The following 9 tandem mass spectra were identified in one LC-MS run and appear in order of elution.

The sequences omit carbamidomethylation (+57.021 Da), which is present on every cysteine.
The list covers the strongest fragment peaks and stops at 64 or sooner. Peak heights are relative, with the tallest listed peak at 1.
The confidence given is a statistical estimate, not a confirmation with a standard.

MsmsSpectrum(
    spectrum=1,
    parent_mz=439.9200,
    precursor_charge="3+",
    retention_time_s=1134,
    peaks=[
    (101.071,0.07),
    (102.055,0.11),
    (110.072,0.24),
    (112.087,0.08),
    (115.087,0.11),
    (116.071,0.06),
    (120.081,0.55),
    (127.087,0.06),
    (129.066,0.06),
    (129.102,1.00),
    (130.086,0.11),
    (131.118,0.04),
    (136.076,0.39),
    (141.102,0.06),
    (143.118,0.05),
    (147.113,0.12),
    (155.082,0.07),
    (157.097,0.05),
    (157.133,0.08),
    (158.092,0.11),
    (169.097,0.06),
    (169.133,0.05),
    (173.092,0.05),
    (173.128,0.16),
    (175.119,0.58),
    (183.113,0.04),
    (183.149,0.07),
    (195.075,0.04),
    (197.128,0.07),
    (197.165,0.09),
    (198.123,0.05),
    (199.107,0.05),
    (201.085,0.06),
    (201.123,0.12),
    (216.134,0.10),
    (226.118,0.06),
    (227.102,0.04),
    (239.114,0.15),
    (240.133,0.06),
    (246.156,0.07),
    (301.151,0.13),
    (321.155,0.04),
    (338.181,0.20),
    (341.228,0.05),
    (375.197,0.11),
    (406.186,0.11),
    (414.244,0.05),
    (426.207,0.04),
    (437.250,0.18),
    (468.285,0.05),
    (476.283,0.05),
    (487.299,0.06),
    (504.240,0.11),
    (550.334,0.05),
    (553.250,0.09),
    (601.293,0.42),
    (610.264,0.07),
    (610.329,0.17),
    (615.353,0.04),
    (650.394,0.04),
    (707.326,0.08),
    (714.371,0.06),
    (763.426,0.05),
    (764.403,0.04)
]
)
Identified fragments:
- 102.06: immonium E
- 112.09: immonium R-NH3
- 120.08: immonium F
- 158.09: y1-NH3
- 175.12: y1
- 301.15: y5^2+
- 375.20: y3
- 476.28: b4
- 504.24: y4
- 601.29: y5
- 714.37: y6
Peptide call: KLFSKLPEAER
How sure: 0.90
Chemical formula: C60H100N16O17; Error: -5.4 ppm; Matched intensity: 30%; Bond coverage: 6 of 10; Protein match: Protein Aster-A (GRAMD1A, Q96CP6); Position in protein: 95-105

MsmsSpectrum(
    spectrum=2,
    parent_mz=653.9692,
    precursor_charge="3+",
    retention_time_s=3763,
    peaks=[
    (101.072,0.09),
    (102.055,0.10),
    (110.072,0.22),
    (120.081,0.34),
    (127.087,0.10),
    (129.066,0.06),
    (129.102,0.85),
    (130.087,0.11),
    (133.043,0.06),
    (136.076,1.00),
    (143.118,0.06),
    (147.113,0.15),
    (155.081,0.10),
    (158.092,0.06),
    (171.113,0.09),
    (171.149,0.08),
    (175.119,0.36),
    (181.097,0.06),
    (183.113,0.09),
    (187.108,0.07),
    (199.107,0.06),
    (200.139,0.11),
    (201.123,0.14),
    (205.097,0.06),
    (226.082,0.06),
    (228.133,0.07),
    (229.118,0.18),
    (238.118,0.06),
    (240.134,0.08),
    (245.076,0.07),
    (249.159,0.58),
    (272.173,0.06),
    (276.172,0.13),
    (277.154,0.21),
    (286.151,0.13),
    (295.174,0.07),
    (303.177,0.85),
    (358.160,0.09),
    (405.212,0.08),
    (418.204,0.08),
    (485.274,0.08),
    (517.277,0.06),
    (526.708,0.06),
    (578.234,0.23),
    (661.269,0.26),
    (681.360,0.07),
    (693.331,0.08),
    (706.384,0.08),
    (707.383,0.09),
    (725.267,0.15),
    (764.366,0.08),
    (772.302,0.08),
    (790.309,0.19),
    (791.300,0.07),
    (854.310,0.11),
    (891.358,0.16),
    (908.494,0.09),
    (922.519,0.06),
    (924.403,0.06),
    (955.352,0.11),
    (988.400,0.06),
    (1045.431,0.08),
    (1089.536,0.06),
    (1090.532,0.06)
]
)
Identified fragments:
- 101.07: immonium Q
- 102.06: immonium E
- 120.08: immonium F
- 127.09: internal GP-CO
- 129.07: internal AG
- 133.04: immonium C(cam)
- 136.08: immonium Y
- 143.12: internal VA-CO
- 155.08: internal GP
- 158.09: y1-NH3
- 171.11: internal VA
- 175.12: y1
- 181.10: internal PT-H2O
- 199.11: internal PT
- 201.12: internal EV-CO
- 228.13: internal VAG
- 229.12: internal EV
- 249.16: a2
- 276.17: internal FK
- 277.15: b2
- 286.15: y2-NH3
- 303.18: y2
- 405.21: internal FKE
- 418.20: y3
- 526.71: y8^2+
- 578.23: y4
- 661.27: y5-CH4SO
- 681.36: b5
- 725.27: y5
- 790.31: y6-CH4SO
- 854.31: y6
- 891.36: y7-CH4SO
- 908.49: b8
- 955.35: y7
- 1045.43: y9-CH4SO
Peptide call: YLFKEVAGPTEM[+15.9949]CDQR
How sure: 0.99
Chemical formula: C84H130N22O28S2; Error: -0.4 ppm; Matched intensity: 67%; Bond coverage: 10 of 15; Protein match: Utrophin (UTRN, P46939); Position in protein: 2974-2989

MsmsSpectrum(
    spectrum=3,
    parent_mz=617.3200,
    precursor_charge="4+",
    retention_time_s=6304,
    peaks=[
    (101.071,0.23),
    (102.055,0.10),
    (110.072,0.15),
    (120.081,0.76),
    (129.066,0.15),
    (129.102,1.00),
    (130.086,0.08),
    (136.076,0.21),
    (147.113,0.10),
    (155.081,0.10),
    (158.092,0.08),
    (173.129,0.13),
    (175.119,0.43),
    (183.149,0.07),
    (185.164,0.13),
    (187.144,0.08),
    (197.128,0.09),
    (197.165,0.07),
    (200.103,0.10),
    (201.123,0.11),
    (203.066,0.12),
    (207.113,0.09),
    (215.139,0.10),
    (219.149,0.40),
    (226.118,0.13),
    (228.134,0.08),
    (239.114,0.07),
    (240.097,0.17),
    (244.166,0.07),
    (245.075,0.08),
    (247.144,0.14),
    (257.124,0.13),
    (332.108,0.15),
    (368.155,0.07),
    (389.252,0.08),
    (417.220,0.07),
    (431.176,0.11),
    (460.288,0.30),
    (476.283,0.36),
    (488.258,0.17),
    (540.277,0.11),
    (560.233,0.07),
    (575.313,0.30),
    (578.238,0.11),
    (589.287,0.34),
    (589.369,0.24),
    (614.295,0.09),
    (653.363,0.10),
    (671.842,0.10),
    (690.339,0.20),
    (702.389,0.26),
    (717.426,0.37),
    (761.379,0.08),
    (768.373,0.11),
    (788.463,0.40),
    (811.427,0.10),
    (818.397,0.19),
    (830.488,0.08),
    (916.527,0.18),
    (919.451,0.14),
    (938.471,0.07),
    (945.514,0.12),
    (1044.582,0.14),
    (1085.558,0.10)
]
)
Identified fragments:
- 101.07: immonium Q
- 102.06: immonium E
- 120.08: immonium F
- 158.09: y1-NH3
- 175.12: y1
- 417.22: y3
- 488.26: y4
- 702.39: y6
- 761.38: b13^2+
- 830.49: y7
- 945.51: y8
- 1044.58: y9
Peptide call: KLTAEN[+0.9840]EKLCSFVDKLTAQNR
How sure: 0.85
Chemical formula: C105H176N30O36S; Error: -3.0 ppm; Matched intensity: 23%; Bond coverage: 7 of 20; Protein match: Serine/threonine-protein kinase MRCK beta (CDC42BPB, Q9Y5S2); Position in protein: 775-795
Looks chimeric with: VFSDEVQQQAQLSTIR [z=3] - b2 247.14, y3 389.25, y4 476.28, y5 589.37, y6 717.43, y7 788.46, y8 916.53

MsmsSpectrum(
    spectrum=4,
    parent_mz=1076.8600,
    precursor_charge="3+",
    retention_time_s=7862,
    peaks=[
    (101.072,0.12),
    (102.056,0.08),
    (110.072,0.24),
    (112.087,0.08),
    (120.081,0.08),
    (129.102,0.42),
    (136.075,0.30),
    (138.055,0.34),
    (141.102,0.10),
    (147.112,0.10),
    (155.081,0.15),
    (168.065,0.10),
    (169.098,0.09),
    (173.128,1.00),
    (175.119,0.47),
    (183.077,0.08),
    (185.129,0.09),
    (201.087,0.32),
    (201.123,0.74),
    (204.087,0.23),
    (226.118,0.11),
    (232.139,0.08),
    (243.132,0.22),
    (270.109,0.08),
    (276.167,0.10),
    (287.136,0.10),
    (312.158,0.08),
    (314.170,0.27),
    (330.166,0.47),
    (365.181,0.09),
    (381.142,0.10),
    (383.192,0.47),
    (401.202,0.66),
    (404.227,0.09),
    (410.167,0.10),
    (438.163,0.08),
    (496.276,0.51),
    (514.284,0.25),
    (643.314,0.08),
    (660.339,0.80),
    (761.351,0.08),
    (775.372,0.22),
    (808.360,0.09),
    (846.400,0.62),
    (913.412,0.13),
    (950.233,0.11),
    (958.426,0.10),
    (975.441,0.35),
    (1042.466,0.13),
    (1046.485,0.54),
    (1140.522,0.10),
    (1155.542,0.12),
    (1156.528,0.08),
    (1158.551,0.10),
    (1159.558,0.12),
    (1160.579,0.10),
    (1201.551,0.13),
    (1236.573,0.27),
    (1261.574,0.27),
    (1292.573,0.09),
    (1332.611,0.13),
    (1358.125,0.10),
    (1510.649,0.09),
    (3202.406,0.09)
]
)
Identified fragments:
- 101.07: immonium Q
- 102.06: immonium E
- 112.09: immonium R-NH3
- 173.13: a2
- 175.12: y1
- 183.08: internal EA-H2O
- 185.13: internal AL
- 201.09: internal EA
- 201.12: b2
- 243.13: internal IE
- 276.17: y2
- 287.14: internal QAS
- 312.16: b3-H2O
- 314.17: internal IEA
- 330.17: b3
- 383.19: b4-H2O
- 401.20: b4
- 404.23: y3
- 496.28: b5-H2O
- 514.28: b5
- 643.31: y5-NH3
- 660.34: y5
- 775.37: y6
- 846.40: y7
- 958.43: y8-NH3
- 975.44: y8
- 1046.49: y9
- 1156.53: y10-H2O
- 1236.57: y23^2+
- 1261.57: y11
- 1292.57: y24-NH3^2+
- 1332.61: y12
Peptide call: SIEALLEAGQARDAQDVQASQAEADQQQTR isolated at M+1
How sure: 0.85
Chemical formula: C130H215N43O53; Matched intensity: 70%; Bond coverage: 15 of 29; Protein match: Ribosome-binding protein 1 (RRBP1, Q9P2E9); Position in protein: 959-988

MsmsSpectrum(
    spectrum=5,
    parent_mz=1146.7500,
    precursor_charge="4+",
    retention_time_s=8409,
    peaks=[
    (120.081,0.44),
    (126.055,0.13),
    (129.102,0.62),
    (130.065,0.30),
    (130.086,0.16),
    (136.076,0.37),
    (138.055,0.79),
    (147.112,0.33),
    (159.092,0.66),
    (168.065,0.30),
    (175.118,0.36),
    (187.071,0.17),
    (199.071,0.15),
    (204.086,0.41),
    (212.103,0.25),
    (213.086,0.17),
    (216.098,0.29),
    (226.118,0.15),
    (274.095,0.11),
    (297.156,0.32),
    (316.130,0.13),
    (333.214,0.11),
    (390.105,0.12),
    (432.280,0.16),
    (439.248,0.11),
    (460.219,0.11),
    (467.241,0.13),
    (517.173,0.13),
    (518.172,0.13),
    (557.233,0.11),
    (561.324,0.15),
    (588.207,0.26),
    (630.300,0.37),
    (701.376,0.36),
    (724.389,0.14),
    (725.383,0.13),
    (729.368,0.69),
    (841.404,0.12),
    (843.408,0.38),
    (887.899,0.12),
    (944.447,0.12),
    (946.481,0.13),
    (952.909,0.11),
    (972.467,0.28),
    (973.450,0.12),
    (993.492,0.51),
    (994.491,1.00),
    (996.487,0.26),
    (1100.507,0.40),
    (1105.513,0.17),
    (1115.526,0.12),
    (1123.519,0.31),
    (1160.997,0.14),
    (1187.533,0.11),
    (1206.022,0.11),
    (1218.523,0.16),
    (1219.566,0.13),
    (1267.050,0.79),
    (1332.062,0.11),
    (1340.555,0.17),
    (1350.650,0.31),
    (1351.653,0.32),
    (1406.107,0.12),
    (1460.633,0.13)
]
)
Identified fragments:
- 120.08: immonium F
- 129.10: y1-H2O
- 130.09: y1-NH3
- 136.08: immonium Y
- 147.11: y1
- 159.09: immonium W
- 432.28: y4
- 439.25: a3
- 467.24: b3
- 517.17: internal EEEE
- 518.17: internal EEEE iso1
- 561.32: y5
- 630.30: b4
- 701.38: a5
- 729.37: b5
- 843.41: b6
- 887.90: b14^2+
- 946.48: y8
- 972.47: b7
- 1100.51: b8
- 1161.00: y20^2+
- 1187.53: b9
- 1218.52: y21^2+
- 1267.05: y22^2+
- 1332.06: y23-NH3^2+
- 1340.56: y23^2+
- 1460.63: b12
Peptide call: RYFYVNEQSGESQWEFPDGEEEEEESQAQENRDETLAK isolated at M+1
How sure: 0.90
Chemical formula: C195H280N52O77; Matched intensity: 47%; Bond coverage: 17 of 37; Protein match: Formin-binding protein 4 (FNBP4, Q8N3X1); Position in protein: 611-648

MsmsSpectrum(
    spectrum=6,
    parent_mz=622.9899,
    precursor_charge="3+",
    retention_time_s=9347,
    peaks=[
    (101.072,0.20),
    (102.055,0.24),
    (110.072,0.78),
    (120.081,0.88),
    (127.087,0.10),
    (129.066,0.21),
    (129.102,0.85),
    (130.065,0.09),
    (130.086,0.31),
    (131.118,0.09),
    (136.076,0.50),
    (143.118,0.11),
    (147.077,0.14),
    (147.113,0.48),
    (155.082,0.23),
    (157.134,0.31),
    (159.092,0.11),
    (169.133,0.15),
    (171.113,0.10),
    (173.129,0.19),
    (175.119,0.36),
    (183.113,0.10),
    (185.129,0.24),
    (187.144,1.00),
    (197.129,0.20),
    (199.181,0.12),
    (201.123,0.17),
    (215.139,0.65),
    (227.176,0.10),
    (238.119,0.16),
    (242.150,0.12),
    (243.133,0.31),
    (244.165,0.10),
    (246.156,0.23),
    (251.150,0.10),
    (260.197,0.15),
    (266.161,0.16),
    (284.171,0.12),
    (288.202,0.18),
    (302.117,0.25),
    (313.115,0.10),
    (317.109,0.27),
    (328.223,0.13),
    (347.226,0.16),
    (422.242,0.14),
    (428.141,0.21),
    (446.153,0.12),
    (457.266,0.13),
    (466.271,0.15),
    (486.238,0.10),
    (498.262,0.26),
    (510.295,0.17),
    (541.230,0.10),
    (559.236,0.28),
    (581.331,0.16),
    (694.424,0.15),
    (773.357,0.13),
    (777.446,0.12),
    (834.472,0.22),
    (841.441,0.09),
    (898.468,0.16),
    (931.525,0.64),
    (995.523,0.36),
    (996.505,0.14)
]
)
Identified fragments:
- 102.06: immonium E
- 129.10: y1-H2O
- 130.09: y1-NH3
- 136.08: immonium Y
- 147.11: y1
- 187.14: a2
- 197.13: b2-H2O
- 215.14: b2
- 260.20: y2
- 302.12: internal PGM[+15.9949]
- 317.11: internal SND
- 328.22: b3
- 347.23: y3
- 446.15: internal ESND
- 457.27: b4
- 486.24: internal PGM[+15.9949]LA
- 498.26: y9^2+
- 510.30: y4
- 581.33: y5
- 694.42: y6
- 773.36: b7
- 777.45: y7-CH4SO
- 834.47: y8-CH4SO
- 841.44: y7
- 898.47: y8
- 931.53: y9-CH4SO
- 995.52: y9
Peptide call: TILESNDVPGM[+15.9949]LAYSLK
How sure: 0.99
Chemical formula: C82H135N19O28S; Error: +1.8 ppm; Matched intensity: 52%; Bond coverage: 13 of 16; Protein match: 26S proteasome non-ATPase regulatory subunit 1 (PSMD1, Q99460); Position in protein: 166-182

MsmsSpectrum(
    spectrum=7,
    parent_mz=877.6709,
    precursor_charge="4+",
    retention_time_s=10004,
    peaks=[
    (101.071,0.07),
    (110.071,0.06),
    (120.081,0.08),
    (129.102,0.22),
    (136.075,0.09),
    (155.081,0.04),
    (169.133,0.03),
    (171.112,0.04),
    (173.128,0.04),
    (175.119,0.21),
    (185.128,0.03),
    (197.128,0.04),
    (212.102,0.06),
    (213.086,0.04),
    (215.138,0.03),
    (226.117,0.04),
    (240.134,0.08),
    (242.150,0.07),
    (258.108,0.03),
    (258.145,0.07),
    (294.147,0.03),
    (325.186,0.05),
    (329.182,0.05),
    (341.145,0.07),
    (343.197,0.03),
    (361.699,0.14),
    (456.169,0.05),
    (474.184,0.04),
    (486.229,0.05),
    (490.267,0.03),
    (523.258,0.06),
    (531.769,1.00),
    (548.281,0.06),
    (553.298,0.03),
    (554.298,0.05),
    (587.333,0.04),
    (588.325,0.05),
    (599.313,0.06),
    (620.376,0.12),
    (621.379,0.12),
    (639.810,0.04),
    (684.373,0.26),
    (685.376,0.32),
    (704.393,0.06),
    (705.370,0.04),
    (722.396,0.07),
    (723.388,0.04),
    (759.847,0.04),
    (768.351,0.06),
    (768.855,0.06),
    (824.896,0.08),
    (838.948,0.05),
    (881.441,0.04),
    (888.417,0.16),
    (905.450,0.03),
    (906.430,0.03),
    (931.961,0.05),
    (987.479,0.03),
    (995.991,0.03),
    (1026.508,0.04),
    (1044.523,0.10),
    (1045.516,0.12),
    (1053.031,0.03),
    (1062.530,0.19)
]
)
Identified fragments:
- 101.07: immonium Q
- 136.08: immonium Y
- 155.08: internal PG
- 171.11: internal LG
- 175.12: y1
- 185.13: internal AL
- 197.13: internal TL-H2O
- 213.09: internal DP
- 215.14: internal TL
- 226.12: internal PGA
- 240.13: internal EK-H2O
- 242.15: internal LQ
- 258.11: internal QE
- 258.15: internal EK
- 325.19: internal LQT-H2O
- 341.15: internal DPGA
- 343.20: internal LQT
- 361.70: y5^2+
- 474.18: internal QETD
- 486.23: b5
- 523.26: y9-NH3^2+
- 531.77: y9^2+
- 548.28: internal DYRI
- 599.31: b6
- 639.81: y11^2+
- 705.37: y5-NH3
- 722.40: y5
- 759.85: y13-NH3^2+
- 768.35: y13^2+
- 768.86: y13^2+ iso1
- 824.90: y14^2+
- 881.44: y15^2+
- 931.96: y16^2+
- 987.48: y17-NH3^2+
- 995.99: y17^2+
- 1044.52: y9-H2O
- 1045.52: y9-NH3
- 1062.53: y9
Peptide call: GEKGNLGM[+15.9949]NCQQALQTLIQETDPGADYRIDR
How sure: 0.90
Chemical formula: C144H235N45O53S2; Error: +0.8 ppm; Matched intensity: 62%; Bond coverage: 11 of 30; Protein match: Golgi apparatus protein 1 (GLG1, Q92896); Position in protein: 471-501

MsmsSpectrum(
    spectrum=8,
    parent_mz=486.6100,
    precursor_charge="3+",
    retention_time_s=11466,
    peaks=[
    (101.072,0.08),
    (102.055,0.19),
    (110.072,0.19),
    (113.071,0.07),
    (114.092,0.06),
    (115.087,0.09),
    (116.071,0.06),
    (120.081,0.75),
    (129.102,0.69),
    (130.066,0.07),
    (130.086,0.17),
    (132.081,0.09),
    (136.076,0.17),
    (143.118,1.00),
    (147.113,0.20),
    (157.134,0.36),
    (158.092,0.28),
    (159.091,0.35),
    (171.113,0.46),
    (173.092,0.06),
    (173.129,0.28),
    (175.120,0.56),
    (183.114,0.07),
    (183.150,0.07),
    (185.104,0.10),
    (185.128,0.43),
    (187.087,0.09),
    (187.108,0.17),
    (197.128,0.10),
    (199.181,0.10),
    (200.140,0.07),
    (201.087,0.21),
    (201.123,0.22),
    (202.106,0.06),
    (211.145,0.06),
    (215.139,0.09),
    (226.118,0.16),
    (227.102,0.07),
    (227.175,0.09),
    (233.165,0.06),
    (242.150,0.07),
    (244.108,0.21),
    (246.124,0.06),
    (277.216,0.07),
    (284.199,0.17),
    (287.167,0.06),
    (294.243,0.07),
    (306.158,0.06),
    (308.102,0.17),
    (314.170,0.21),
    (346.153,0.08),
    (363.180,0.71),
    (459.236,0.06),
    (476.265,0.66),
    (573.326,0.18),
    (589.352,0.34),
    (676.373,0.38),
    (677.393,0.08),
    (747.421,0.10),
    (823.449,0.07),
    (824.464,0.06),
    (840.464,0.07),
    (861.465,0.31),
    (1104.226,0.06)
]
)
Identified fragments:
- 102.06: immonium E
- 143.12: a2
- 157.13: internal LA-CO
- 158.09: y1-NH3
- 171.11: b2
- 173.09: internal AE-CO
- 173.13: internal SL-CO
- 175.12: y1
- 183.11: internal SL-H2O
- 185.13: internal LA
- 199.18: internal LL-CO
- 201.09: internal AE
- 201.12: internal SL
- 227.18: internal LL
- 284.20: b3
- 306.16: y2
- 314.17: internal LAE
- 346.15: y3-NH3
- 363.18: y3
- 459.24: y4-NH3
- 476.27: y4
- 589.35: y5
- 676.37: y6
- 747.42: y7
- 861.47: y8
Peptide call: AVLAELNASLLGMR
How sure: 0.99
Chemical formula: C63H112N18O19S; Error: +0.7 ppm; Matched intensity: 58%; Bond coverage: 10 of 13; Protein match: Ribosome quality control complex subunit NEMF (NEMF, O60524); Position in protein: 12-25

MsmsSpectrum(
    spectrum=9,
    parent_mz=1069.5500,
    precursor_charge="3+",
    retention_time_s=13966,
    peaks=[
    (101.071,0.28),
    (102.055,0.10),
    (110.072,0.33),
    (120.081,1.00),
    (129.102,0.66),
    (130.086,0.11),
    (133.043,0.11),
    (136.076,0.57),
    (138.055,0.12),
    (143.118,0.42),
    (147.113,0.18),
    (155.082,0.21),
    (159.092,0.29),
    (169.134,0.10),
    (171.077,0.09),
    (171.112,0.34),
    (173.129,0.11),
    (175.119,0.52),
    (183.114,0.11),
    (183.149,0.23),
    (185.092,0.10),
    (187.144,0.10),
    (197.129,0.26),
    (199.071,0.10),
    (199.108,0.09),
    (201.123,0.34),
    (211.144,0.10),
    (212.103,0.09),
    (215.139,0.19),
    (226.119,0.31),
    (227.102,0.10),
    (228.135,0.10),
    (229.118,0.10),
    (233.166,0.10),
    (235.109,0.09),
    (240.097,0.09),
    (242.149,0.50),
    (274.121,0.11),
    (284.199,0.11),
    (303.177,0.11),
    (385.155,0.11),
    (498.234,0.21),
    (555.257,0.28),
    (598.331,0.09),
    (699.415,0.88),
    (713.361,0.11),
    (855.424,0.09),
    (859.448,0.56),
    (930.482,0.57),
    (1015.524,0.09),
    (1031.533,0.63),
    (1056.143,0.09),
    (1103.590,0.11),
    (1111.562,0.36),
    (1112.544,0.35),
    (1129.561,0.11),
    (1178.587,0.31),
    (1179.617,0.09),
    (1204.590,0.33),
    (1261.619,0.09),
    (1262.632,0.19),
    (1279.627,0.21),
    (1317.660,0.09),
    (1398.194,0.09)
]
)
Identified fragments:
- 101.07: immonium Q
- 102.06: immonium E
- 120.08: immonium F
- 133.04: immonium C(cam)
- 143.12: a2
- 155.08: internal GP
- 159.09: immonium W
- 171.11: b2
- 173.13: internal SL-CO
- 175.12: y1
- 183.11: internal SL-H2O
- 185.09: internal PS
- 201.12: internal SL
- 228.14: internal VQ
- 229.12: internal DL
- 242.15: internal LQ
- 274.12: internal CL
- 284.20: b3
- 303.18: y2
- 555.26: b5-NH3
- 699.42: y6
- 859.45: y7
- 930.48: y8
- 1031.53: y9
- 1111.56: y19^2+
- 1129.56: b19-H2O^2+
- 1178.59: y10
- 1204.59: y20^2+
- 1261.62: y11-H2O
- 1262.63: y11-NH3
- 1279.63: y11
- 1317.66: y22^2+
Peptide call: GILQCLLWGPREDLFQTFTACPSLVQR isolated at M+1
How sure: 0.90
Chemical formula: C144H225N39O40S2; Matched intensity: 64%; Bond coverage: 13 of 26; Protein match: Inactive tyrosine-protein kinase PEAK1 (PEAK1, Q9H792); Position in protein: 1661-1687

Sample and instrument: The sample derives from Homo sapiens. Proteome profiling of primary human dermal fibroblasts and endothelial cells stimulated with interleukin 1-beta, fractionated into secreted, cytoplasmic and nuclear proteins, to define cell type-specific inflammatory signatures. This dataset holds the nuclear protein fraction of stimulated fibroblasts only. Sample details: material: fibroblast cells; treatment: interleukin 1-beta; extract: nuclear protein fraction; method: data-dependent LC-MS/MS, Q Exactive, label-free. The proteins were cleaved with trypsin. Fragmentation was carried out by HCD.